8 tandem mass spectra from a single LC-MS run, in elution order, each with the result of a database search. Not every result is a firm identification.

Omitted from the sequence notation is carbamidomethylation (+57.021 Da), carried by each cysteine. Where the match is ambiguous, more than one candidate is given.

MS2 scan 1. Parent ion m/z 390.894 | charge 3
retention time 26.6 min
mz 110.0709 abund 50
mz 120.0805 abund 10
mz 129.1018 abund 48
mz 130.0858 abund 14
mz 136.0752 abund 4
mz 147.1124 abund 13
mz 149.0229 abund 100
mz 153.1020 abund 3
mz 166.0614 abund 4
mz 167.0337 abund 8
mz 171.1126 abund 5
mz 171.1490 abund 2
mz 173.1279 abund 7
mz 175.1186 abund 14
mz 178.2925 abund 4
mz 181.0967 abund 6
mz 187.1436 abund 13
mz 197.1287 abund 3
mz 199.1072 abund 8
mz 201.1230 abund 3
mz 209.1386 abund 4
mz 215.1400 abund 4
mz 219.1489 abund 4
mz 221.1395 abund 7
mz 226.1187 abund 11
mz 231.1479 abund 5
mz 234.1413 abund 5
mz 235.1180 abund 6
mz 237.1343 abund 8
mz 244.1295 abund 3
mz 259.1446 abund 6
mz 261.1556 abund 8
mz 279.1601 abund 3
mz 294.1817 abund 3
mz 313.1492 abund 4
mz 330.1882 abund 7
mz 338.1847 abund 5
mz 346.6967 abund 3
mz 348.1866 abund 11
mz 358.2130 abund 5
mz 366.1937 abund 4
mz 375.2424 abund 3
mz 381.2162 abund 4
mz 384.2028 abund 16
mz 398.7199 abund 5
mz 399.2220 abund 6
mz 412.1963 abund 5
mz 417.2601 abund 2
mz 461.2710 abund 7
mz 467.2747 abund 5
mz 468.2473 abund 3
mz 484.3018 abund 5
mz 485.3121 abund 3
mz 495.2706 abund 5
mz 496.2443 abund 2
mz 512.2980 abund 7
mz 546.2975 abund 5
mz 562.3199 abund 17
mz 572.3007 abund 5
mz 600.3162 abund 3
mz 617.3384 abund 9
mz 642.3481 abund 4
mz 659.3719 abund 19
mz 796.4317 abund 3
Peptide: KFVHPTLSNK
Assignment confidence: very strong
Formula: C54H87N15O14
Bonds covered: 7 of 9
Protein match: Receptor expression-enhancing protein (REEP2, A0A6J2E386)
Observed mass: 1169.660 Da
Fragment assignments:
mz,ion
147.1124,y1
261.1556,y2
348.1866,y3
461.2710,y4
562.3199,y5
659.3719,y6
330.1882,y6^2+
796.4317,y7
398.7199,y7^2+
375.2424,b3
512.2980,b4
129.1018,y1-H2O
130.0858,y1-NH3
244.1295,y2-NH3
642.3481,y6-NH3
259.1446,b2-NH3
358.2130,b3-NH3
495.2706,b4-NH3
346.6967,b6-H2O^2+
484.3018,a4
384.2028,internal-FVH
399.2220,internal-PTLS
110.0709,immonium H
120.0805,immonium F

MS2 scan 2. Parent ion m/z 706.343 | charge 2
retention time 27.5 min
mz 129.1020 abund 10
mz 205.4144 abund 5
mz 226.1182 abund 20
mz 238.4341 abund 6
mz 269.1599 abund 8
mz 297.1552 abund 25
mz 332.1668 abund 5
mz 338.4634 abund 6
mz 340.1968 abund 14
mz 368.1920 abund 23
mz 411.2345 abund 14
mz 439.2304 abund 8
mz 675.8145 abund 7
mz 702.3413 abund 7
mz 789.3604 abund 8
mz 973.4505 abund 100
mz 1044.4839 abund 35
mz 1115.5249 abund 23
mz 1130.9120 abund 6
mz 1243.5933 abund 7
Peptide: APGAAAPSSGPCAAAR
Assignment confidence: strong
Formula: C57H94N20O20S
Bonds covered: 7 of 15
Protein match: Phosphatidylinositol 3,4,5-trisphosphate-dependent Rac exchanger 1 protein (PREX1, A0A6J2F988)
Observed mass: 1410.671 Da
Fragment assignments:
mz,ion
702.3413,y7
789.3604,y8
973.4505,y10
1044.4839,y11
1115.5249,y12
1243.5933,y14
226.1182,b3
297.1552,b4
368.1920,b5
439.2304,b6
269.1599,a4
340.1968,a5
411.2345,a6

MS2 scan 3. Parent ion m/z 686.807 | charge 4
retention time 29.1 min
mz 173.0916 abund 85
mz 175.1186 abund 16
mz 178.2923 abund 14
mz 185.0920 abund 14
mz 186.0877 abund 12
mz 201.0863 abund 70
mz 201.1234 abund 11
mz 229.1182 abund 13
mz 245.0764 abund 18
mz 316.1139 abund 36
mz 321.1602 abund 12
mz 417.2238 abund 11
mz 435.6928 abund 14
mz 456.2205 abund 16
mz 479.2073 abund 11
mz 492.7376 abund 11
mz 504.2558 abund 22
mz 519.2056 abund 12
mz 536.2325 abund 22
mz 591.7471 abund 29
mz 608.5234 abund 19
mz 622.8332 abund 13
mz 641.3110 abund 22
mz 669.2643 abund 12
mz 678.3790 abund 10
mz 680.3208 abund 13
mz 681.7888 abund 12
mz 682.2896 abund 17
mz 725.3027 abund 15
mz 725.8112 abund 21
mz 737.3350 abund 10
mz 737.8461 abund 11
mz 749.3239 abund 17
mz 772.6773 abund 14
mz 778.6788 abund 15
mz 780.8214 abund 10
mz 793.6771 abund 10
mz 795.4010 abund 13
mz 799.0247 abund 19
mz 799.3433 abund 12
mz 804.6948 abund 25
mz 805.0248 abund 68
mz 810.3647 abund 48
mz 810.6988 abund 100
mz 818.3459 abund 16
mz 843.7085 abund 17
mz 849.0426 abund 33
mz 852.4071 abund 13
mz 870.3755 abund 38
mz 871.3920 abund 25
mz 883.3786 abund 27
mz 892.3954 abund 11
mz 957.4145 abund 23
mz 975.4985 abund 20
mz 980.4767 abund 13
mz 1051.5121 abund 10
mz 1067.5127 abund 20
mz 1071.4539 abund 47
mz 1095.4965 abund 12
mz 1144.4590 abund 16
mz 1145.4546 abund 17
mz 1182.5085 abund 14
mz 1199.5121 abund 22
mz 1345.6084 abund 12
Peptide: AEDPSDRPLEGQSYQNSGGDHSQNR
Assignment confidence: very strong
Formula: C109H166N38O46
Bonds covered: 12 of 24
Protein match: ADP-ribosylation factor GTPase-activating protein 1 (ARFGAP1, A0A6J2FH00)
Observed mass: 2743.199 Da
Fragment assignments:
mz,ion
175.1186,y1
417.2238,y3
504.2558,y4
641.3110,y5
321.1602,y5^2+
870.3755,y8
435.6928,y8^2+
957.4145,y9
479.2073,y9^2+
1071.4539,y10
536.2325,y10^2+
1199.5121,y11
681.7888,y12^2+
725.3027,y13^2+
810.3647,y22^3+
201.0863,b2
316.1139,b3
1182.5085,y11-NH3
591.7471,y11-NH3^2+
780.8214,y14-NH3^2+
173.0916,a2
682.2896,parent-H2O^4+
185.0920,internal-PS
186.0877,internal-GQ
245.0764,internal-ED
456.2205,internal-PSDR
810.6988,y22^3+ isotope

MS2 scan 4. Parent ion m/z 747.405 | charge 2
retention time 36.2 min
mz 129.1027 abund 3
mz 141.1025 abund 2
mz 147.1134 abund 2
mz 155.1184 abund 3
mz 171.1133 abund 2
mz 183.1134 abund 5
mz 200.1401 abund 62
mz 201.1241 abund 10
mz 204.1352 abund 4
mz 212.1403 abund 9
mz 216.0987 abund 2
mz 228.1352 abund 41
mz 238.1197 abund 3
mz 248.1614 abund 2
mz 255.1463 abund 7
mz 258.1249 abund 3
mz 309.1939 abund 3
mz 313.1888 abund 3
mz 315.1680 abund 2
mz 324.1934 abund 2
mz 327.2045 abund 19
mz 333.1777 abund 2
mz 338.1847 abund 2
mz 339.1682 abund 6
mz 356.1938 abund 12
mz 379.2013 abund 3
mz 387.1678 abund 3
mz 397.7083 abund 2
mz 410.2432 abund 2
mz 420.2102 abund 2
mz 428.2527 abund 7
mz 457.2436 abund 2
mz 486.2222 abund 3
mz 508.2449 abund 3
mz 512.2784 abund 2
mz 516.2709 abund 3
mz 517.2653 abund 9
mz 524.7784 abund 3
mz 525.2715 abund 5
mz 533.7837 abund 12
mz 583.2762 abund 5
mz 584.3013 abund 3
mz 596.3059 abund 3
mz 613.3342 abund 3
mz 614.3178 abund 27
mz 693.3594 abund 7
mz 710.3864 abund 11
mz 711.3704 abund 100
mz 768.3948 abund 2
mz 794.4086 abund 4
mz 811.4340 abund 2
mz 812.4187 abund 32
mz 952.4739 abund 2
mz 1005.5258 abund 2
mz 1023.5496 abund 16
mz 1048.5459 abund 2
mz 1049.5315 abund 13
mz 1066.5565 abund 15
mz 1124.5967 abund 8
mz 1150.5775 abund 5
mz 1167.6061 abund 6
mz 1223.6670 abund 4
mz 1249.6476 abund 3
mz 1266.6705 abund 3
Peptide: AGGAAVIITEPEHTK
Assignment confidence: weak
Close rivals: AGGAVAIITEPEHTK, very weak
Two adjacent residues could be the other way round.
Observed mass: 1492.795 Da
Fragment assignments, taking the likeliest candidate:
mz,ion
147.1134,y1
248.1614,y2
129.1027,y1-H2O

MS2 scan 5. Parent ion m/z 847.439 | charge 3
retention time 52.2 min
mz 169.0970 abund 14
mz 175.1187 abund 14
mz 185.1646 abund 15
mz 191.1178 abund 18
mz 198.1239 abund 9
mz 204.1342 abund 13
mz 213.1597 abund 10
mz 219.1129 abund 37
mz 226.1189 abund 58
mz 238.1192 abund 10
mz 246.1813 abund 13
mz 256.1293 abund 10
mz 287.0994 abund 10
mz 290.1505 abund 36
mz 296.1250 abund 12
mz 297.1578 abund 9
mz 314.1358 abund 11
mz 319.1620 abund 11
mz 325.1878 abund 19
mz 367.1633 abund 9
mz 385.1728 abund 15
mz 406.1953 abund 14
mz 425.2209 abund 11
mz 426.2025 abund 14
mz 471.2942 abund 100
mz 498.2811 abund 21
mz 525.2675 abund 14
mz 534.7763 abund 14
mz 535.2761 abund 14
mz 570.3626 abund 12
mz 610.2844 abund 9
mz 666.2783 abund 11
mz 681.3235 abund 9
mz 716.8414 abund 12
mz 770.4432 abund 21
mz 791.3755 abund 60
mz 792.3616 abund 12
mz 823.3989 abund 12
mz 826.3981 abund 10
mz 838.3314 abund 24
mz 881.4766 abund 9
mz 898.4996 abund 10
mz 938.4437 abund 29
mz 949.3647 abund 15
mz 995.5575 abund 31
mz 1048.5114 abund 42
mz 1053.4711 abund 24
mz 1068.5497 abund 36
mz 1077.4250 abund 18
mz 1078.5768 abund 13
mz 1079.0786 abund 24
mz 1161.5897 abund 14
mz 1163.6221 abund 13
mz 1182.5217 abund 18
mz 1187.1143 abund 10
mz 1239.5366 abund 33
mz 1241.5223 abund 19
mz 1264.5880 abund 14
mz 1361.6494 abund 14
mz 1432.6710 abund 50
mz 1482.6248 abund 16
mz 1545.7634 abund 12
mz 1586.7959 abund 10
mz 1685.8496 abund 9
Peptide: APSEPQPRPEEVDLPQAEVPQVK
Assignment confidence: very strong
Formula: C111H178N30O38
Bonds covered: 11 of 22
Protein match: Golgi membrane protein 1 isoform X1 (GOLM1, A0A6J2EV65)
Observed mass: 2539.295 Da
Fragment assignments:
mz,ion
246.1813,y2
471.2942,y4
570.3626,y5
770.4432,y7
898.4996,y8
995.5575,y9
498.2811,y9^2+
1078.5768,y19^2+
169.0970,b2
256.1293,b3
385.1728,b4
610.2844,b6
1432.6710,b13
716.8414,b13^2+
1545.7634,b14
881.4766,y8-NH3
238.1192,b3-H2O
367.1633,b4-H2O
296.1250,internal-PSE-H2O
297.1578,internal-PQA
314.1358,internal-PSE
325.1878,internal-VPQ
426.2025,internal-PQAE
525.2675,internal-PQAEV
1079.0786,y19^2+ isotope

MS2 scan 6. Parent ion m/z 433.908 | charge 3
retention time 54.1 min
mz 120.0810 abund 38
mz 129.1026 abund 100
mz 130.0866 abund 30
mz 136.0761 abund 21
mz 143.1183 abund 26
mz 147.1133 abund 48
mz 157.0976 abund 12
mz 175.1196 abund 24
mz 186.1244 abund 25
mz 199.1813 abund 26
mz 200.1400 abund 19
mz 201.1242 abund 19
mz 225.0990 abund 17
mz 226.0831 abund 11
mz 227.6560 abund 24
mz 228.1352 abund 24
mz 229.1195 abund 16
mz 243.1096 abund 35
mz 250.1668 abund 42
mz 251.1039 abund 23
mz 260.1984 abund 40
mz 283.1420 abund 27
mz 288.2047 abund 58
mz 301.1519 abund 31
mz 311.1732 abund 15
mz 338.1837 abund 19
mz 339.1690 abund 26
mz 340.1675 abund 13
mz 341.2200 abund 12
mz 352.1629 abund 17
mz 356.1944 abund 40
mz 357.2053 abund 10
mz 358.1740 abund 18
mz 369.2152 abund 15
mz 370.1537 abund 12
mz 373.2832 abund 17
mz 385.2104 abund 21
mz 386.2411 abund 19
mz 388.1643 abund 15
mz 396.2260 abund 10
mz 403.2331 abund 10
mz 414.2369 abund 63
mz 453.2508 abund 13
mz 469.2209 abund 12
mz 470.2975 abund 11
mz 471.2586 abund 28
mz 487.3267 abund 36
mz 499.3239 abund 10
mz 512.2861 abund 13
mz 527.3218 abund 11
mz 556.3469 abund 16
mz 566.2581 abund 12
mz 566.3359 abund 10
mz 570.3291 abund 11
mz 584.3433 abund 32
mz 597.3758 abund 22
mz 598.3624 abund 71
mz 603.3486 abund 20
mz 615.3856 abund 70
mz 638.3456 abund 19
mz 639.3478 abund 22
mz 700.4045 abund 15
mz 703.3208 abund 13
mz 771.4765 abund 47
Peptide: YHSVLPSLDIR
Assignment confidence: strong
Formula: C59H94N16O17
Bonds covered: 6 of 10
Protein match: D-amino-acid oxidase (DAO, A0A6J2BN70)
Observed mass: 1298.702 Da
Fragment assignments:
mz,ion
175.1196,y1
288.2047,y2
403.2331,y3
603.3486,y5
700.4045,y6
388.1643,b3
370.1537,b3-H2O
469.2209,b4-H2O
136.0761,immonium Y

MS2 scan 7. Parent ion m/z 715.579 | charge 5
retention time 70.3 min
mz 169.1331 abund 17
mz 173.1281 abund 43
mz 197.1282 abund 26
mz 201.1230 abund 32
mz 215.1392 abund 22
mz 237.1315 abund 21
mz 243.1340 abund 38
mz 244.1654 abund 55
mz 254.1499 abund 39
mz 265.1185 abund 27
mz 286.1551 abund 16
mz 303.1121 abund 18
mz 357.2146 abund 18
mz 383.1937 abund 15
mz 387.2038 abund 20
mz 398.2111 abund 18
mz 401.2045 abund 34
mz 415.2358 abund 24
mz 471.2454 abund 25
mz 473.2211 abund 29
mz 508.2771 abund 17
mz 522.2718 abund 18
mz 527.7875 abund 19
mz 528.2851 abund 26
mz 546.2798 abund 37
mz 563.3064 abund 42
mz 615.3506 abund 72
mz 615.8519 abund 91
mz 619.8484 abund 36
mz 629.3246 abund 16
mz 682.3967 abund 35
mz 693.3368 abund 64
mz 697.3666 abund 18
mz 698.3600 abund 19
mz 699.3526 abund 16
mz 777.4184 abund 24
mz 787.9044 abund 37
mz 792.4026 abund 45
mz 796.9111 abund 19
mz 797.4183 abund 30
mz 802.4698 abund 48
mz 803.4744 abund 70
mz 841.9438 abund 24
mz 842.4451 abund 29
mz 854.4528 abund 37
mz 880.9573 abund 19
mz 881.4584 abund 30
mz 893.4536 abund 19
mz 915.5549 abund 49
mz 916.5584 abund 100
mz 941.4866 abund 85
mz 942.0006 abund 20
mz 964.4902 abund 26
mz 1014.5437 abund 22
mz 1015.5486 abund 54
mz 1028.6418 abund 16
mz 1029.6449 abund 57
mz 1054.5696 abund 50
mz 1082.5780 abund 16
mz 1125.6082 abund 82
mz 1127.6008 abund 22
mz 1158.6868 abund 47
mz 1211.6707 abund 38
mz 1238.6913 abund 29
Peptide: HVGDLGNVTAGKDGVATVSLEDSLIALSGDHSIIGR
Assignment confidence: strong
Formula: C152H253N45O54
Bonds covered: 15 of 35
Protein match: Superoxide dismutase [Cu-Zn] (SOD1, A0A6J2CCF2)
Observed mass: 3572.859 Da
Fragment assignments:
mz,ion
682.3967,y6
854.4528,y8
941.4866,y9
471.2454,y9^2+
1054.5696,y10
527.7875,y10^2+
1125.6082,y11
563.3064,y11^2+
1238.6913,y12
619.8484,y12^2+
777.4184,y15^2+
841.9438,y16^2+
942.0006,y18^2+
522.2718,b5
693.3368,b7
792.4026,b8
893.4536,b9
964.4902,b10
796.9111,b17^2+
787.9044,b17-H2O^2+
880.9573,b19-H2O^2+
797.4183,b17^2+ isotope
842.4451,y16^2+ isotope
881.4584,b19-H2O^2+ isotope

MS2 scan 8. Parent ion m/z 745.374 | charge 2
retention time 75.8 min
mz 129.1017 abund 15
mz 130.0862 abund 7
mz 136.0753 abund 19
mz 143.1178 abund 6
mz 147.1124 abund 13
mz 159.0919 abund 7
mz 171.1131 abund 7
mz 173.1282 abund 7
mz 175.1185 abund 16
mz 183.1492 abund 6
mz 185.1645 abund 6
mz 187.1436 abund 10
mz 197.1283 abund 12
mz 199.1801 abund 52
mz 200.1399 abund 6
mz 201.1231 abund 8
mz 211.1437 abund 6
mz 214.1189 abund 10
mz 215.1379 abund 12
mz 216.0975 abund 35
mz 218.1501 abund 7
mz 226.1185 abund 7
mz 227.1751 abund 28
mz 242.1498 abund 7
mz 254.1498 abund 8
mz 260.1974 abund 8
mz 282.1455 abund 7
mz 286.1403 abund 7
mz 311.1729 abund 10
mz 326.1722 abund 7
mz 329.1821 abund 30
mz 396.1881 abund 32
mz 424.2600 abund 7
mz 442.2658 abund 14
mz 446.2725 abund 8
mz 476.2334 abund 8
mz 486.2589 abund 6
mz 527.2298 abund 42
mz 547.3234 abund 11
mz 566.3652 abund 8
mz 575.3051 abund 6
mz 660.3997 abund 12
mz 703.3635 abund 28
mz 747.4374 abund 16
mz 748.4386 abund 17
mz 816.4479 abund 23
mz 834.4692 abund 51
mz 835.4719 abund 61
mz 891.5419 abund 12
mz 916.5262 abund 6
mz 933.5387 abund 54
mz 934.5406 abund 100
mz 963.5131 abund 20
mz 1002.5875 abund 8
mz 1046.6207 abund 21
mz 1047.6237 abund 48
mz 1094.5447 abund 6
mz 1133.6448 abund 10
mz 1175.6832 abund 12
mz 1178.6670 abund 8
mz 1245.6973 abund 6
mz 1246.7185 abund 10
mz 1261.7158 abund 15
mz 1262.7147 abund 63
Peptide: [-17.0265]-QAVNMFLGAVEEAK
Assignment confidence: very strong
Formula: C66H104N16O21S
Bonds covered: 9 of 13
Protein match: Alpha-aminoadipic semialdehyde dehydrogenase (ALDH7A1, A0A6J2DXX1)
Observed mass: 1488.733 Da
Fragment assignments:
mz,ion
147.1124,y1
218.1501,y2
476.2334,y4
575.3051,y5
703.3635,y7
816.4479,y8
963.5131,y9
1094.5447,y10
282.1455,b3
396.1881,b4
527.2298,b5
129.1017,y1-H2O
130.0862,y1-NH3
200.1399,y2-H2O
201.1231,y2-NH3
329.1821,y3-H2O
254.1498,a3
242.1498,internal-LGA
Apparently also in the isolation window: LISQIVSSITASLR [z=2] - y1 175.1185, b2 227.1751, b4 442.2658, y4 446.2725, y5 547.3234, y6 660.3997, y7 747.4374, y8 834.4692, y9 933.5387, y10 1046.6207, y12 1261.7158

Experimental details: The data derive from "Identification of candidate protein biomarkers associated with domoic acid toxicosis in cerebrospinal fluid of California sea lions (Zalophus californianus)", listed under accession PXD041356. The material is from Zalophus californianus. Proteomics of cerebrospinal fluid from stranded California sea lions to find candidate biomarkers of domoic acid toxicosis. Animals were grouped as acute toxicosis (n=8), chronic toxicosis (n=19) or no toxicosis (n=13), with 40 post-mortem CSF samples analysed label-free. Experimental condition: material: cerebrospinal fluid; setting: stranded animals in rehabilitation, collected post-mortem. Cleaved with trypsin. The experiment used Orbitrap Fusion Lumos as its mass spectrometer.